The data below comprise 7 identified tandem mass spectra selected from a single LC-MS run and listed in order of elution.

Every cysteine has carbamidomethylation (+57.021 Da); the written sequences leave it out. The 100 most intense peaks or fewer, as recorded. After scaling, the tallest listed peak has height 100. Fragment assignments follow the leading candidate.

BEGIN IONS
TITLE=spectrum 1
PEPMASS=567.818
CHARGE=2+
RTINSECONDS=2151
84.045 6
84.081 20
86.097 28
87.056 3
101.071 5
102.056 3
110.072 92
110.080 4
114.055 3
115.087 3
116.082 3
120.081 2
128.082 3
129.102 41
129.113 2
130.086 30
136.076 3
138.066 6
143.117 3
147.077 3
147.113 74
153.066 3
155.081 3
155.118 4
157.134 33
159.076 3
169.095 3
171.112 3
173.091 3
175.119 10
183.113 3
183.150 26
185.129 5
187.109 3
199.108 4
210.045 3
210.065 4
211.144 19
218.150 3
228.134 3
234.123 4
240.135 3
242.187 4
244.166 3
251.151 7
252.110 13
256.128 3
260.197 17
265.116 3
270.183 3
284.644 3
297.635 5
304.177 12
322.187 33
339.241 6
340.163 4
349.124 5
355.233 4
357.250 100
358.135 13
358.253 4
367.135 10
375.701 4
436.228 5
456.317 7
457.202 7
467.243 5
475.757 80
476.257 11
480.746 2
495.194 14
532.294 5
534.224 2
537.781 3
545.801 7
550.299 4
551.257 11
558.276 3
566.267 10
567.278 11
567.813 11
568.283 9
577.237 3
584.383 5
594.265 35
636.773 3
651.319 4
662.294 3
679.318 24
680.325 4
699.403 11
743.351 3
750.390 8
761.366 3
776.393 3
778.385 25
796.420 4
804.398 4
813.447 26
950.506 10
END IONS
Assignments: 84.045 immonium Q-NH3, 84.081 immonium K-NH3, 86.097 immonium L/I, 87.056 immonium N, 101.071 immonium Q, 110.072 immonium H, 129.102 y1-H2O, 130.086 y1-NH3, 147.113 y1, 157.134 a2, 183.150 int(PL-CO), 185.129 b2, 211.144 int(PL), 228.134 int(QV), 242.187 y2-H2O, 251.151 int(LH), 252.110 int(HN), 260.197 y2, 304.177 b3-H2O, 322.187 b3, 339.241 y3-H2O, 340.163 b6 2+, 357.250 y3, 358.135 int(NDQ), 358.253 y3 iso1, 367.135 int(HND), 436.228 b4, 456.317 y4, 457.202 int(NDQV), 467.243 y8-NH3 2+, 475.757 y8 2+, 476.257 y8 2+ iso1, 495.194 int(HNDQ), 532.294 y9 2+, 551.257 b5, 567.813 precursor 2+, 651.319 a6, 662.294 b6-NH3, 679.318 b6, 680.325 b6 iso1, 699.403 y6, 750.390 a7, 761.366 b7-NH3, 778.385 b7, 796.420 y7-NH3, 813.447 y7, 950.506 y8
Likeliest peptide: ALHNDQVPLK [0.99]

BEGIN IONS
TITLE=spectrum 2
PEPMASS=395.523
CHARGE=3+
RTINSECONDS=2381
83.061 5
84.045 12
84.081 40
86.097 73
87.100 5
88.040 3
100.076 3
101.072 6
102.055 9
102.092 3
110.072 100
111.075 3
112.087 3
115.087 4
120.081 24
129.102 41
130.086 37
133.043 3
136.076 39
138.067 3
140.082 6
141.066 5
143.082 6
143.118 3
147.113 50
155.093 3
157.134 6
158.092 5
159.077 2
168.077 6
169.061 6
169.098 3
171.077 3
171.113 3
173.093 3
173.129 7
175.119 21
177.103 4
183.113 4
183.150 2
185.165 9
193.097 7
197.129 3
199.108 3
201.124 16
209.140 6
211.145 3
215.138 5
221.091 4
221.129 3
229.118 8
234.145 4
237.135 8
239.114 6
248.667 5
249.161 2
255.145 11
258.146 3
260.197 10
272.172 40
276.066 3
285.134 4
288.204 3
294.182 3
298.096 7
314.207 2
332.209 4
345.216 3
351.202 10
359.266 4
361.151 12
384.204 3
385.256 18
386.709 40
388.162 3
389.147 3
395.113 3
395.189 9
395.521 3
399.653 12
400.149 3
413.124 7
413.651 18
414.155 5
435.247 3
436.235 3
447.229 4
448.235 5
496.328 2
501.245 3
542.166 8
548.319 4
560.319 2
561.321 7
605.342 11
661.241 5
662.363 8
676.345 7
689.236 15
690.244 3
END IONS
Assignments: 84.045 immonium E-H2O, 84.081 immonium K-NH3, 86.097 immonium L/I, 87.100 immonium L/I iso1, 88.040 immonium D, 102.055 immonium E, 110.072 immonium H, 111.075 immonium H iso1, 120.081 immonium F, 129.102 y1-H2O, 130.086 y1-NH3, 133.043 immonium C(cam), 147.113 y1, 248.667 y4 2+, 260.197 y2, 298.096 b2, 359.266 y3, 384.204 int(FHV), 395.521 precursor 3+, 413.124 b3, 413.651 b6 2+, 414.155 b6 2+ iso1, 496.328 y4, 542.166 b4, 661.241 a5, 689.236 b5, 690.244 b5 iso1
Likeliest peptide: HCDEFHVLK [0.99]

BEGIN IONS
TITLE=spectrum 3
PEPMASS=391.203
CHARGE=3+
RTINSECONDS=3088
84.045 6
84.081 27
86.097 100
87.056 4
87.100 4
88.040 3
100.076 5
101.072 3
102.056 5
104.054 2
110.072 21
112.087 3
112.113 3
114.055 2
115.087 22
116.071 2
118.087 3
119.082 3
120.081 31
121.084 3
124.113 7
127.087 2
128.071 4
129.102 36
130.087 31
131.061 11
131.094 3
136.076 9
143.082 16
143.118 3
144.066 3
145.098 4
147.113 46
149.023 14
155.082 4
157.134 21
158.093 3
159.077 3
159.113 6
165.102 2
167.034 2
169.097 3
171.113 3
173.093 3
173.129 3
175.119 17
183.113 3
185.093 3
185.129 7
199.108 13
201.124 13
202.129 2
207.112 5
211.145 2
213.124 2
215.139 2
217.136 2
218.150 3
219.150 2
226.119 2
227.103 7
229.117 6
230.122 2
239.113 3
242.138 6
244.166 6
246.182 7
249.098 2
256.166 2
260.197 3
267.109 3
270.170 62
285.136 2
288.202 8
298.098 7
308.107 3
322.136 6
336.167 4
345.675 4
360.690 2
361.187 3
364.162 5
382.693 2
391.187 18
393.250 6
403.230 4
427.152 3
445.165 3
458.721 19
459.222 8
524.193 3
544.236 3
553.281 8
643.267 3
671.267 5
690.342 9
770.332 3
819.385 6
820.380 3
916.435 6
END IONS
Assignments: 84.045 immonium E-H2O, 84.081 immonium K-NH3, 86.097 immonium L/I, 87.100 immonium L/I iso1, 102.056 immonium E, 110.072 immonium H, 115.087 a2, 120.081 immonium F, 121.084 immonium F iso1, 129.102 y1-H2O, 130.087 y1-NH3, 143.082 b2, 147.113 y1, 157.134 int(AI-CO), 185.129 int(AI), 199.108 int(PE-CO), 211.145 int(IP), 227.103 int(PE), 239.113 int(EH-CO), 246.182 y2, 249.098 int(EH-H2O), 256.166 b3, 267.109 int(EH), 298.098 int(HC), 308.107 int(CF), 345.675 y5 2+, 364.162 int(PEH), 393.250 y3, 445.165 int(HCF), 458.721 y7 2+, 459.222 y7 2+ iso1, 524.193 int(PEHC), 544.236 int(HCFV), 553.281 y4, 671.267 int(PEHCF), 690.342 y5, 770.332 int(PEHCFV), 819.385 y6, 916.435 y7
Likeliest peptide: AAIPEHCFVK [0.99]

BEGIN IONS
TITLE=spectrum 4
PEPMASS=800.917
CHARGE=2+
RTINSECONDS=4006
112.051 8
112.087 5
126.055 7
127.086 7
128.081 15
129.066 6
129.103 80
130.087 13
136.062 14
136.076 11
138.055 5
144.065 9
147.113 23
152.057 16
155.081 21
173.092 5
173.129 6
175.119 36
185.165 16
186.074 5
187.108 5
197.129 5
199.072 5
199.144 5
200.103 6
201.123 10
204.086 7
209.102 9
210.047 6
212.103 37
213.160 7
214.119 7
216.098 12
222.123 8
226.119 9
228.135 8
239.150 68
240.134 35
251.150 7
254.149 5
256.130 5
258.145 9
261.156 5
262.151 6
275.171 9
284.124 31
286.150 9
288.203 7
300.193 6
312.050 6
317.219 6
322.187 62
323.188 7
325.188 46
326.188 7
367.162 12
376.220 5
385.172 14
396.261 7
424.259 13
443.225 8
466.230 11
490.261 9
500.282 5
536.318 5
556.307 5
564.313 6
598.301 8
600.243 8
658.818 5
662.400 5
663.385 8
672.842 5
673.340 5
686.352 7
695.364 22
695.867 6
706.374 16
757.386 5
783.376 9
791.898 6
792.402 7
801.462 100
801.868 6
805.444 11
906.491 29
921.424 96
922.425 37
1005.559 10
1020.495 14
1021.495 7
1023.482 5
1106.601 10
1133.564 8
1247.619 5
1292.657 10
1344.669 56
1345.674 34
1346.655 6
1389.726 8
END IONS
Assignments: 112.087 immonium R-NH3, 136.076 immonium Y, 175.119 y1, 239.150 b2-H2O, 240.134 b2-NH3, 322.187 y2, 323.188 y2 iso1, 325.188 int(PNL), 326.188 int(PNL) iso1, 424.259 int(PNLV), 564.313 b5-NH3, 600.243 int(PSHYD), 662.400 b6-H2O, 663.385 b6-NH3, 672.842 y11 2+, 673.340 y11 2+ iso1, 792.402 precursor-NH3 2+, 921.424 y7, 922.425 y7 iso1, 1020.495 y8, 1021.495 y8 iso1, 1133.564 y9, 1247.619 y10, 1344.669 y11, 1345.674 y11 iso1
Likeliest peptide: QKPNLVPSHYDFR [0.99]
Apparently also in the isolation window: IVPGETVTVTQTTQK (2+, m/z 801.44): 147.113 y1, 213.160 b2, 275.171 y2, 376.220 y3, 706.374 y6, 805.444 y7, 906.491 y8, 1005.559 y9, 1106.601 y10, 1389.726 y13

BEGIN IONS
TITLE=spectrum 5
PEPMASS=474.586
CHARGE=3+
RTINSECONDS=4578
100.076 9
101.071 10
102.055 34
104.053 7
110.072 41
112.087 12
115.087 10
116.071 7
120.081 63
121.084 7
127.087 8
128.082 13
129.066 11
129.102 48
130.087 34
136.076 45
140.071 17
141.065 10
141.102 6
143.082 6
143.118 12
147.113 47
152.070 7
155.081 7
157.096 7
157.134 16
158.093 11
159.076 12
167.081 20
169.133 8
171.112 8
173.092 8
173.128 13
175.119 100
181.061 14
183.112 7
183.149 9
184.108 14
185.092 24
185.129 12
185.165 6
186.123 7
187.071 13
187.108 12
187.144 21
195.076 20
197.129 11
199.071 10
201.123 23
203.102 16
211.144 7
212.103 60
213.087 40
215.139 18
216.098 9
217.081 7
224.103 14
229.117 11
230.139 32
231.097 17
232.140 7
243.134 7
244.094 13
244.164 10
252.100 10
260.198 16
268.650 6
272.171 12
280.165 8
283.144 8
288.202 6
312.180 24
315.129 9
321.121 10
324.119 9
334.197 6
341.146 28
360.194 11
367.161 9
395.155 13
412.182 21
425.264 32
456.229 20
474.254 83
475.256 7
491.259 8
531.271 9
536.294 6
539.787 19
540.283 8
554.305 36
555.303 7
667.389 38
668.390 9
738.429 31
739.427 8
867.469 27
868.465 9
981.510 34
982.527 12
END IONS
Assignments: 102.055 a1, 110.072 immonium H, 112.087 immonium R-NH3, 158.093 y1-NH3, 175.119 y1, 203.102 a2, 213.087 b2-H2O, 231.097 b2, 268.650 y4-H2O 2+, 312.180 y2, 315.129 int(NEA), 334.197 y5 2+, 341.146 int(PNE), 360.194 y9 3+, 412.182 int(PNEA), 425.264 y3, 491.259 y8 2+, 531.271 y9-NH3 2+, 536.294 y4-H2O, 539.787 y9 2+, 540.283 y9 2+ iso1, 554.305 y4, 555.303 y4 iso1, 667.389 y5, 668.390 y5 iso1, 738.429 y6, 739.427 y6 iso1, 867.469 y7, 868.465 y7 iso1, 981.510 y8
Likeliest peptide: ETIPNEALEIHR [0.99]

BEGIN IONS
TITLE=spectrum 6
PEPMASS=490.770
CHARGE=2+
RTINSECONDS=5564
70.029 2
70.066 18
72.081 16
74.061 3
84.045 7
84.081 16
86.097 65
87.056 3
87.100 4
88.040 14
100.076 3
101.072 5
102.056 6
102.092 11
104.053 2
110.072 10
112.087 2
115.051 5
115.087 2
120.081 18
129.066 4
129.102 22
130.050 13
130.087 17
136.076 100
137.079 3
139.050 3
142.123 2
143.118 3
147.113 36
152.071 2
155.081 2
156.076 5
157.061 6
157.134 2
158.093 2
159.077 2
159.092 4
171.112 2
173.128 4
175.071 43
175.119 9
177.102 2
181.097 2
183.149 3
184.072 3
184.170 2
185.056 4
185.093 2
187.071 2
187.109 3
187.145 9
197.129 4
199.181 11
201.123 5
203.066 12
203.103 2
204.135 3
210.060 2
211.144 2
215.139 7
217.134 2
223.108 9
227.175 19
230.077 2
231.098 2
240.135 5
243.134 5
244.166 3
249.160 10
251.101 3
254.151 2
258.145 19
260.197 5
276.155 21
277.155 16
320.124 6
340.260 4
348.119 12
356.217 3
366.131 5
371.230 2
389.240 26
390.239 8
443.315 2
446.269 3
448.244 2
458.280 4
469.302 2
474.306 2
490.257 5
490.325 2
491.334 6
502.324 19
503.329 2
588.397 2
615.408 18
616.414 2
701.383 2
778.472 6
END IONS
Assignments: 84.045 immonium E-H2O, 84.081 immonium K-NH3, 86.097 immonium L/I, 87.100 immonium L/I iso1, 88.040 a1, 102.056 immonium E, 129.102 y1-H2O, 130.087 y1-NH3, 136.076 immonium Y, 137.079 immonium Y iso1, 147.113 y1, 175.071 a2, 185.056 b2-H2O, 199.181 int(LI-CO), 203.066 b2, 215.139 int(LE-CO), 223.108 int(SY-CO), 227.175 int(LI), 243.134 int(LE), 249.160 int(YL-CO), 251.101 int(SY), 258.145 y2-H2O, 276.155 y2, 277.155 int(YL), 340.260 int(LIL), 348.119 b3-H2O, 356.217 int(ILE), 366.131 b3, 371.230 y3-H2O, 389.240 y3, 390.239 int(YLI), 469.302 int(LILE), 502.324 y4, 503.329 y4 iso1, 615.408 y5, 616.414 y5 iso1, 778.472 y6
Likeliest peptide: DSYLILEK [0.99]

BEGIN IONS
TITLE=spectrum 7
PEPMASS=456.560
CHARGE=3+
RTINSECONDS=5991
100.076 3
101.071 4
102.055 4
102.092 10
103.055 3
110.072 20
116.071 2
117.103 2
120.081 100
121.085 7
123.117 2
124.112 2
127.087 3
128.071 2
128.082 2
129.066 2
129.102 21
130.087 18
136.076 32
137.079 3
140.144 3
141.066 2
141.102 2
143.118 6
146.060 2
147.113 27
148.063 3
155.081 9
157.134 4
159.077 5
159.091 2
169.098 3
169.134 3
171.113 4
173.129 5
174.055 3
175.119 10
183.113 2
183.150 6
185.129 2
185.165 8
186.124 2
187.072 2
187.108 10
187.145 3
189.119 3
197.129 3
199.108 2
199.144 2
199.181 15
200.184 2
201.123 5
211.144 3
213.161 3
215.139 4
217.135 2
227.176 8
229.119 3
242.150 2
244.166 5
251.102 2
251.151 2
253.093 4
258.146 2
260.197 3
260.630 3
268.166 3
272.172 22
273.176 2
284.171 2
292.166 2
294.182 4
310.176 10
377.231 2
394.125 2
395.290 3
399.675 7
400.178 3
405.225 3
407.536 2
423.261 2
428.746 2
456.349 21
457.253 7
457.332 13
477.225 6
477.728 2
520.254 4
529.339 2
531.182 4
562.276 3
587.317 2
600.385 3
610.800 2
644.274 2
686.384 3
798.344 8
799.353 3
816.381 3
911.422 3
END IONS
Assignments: 110.072 immonium H, 120.081 immonium F, 121.085 immonium F iso1, 127.087 int(PG-CO), 129.102 y1-H2O, 130.087 y1-NH3, 136.076 immonium Y, 137.079 immonium Y iso1, 143.118 int(GL-CO), 147.113 y1, 155.081 int(PG), 171.113 int(GL), 201.123 int(DI-CO), 217.135 a2, 229.119 int(DI), 251.151 int(LH), 253.093 int(HD), 268.166 int(PGL), 292.166 y2-H2O, 310.176 y2, 394.125 int(DYD), 405.225 int(PGLH), 407.536 y10 3+, 423.261 y3, 477.225 y7 2+, 477.728 y7 2+ iso1, 520.254 int(PGLHD), 531.182 int(HDYD), 562.276 y9 2+, 610.800 y10 2+, 816.381 y6
Likeliest peptide: FPGLHDYDIYK [0.99]

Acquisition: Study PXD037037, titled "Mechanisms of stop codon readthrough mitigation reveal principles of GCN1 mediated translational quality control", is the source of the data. Organisms in this study: Caenorhabditis elegans and Homo sapiens. The sample was digested using trypsin. The spectra come from Q Exactive HF, and fragmentation was by HCD.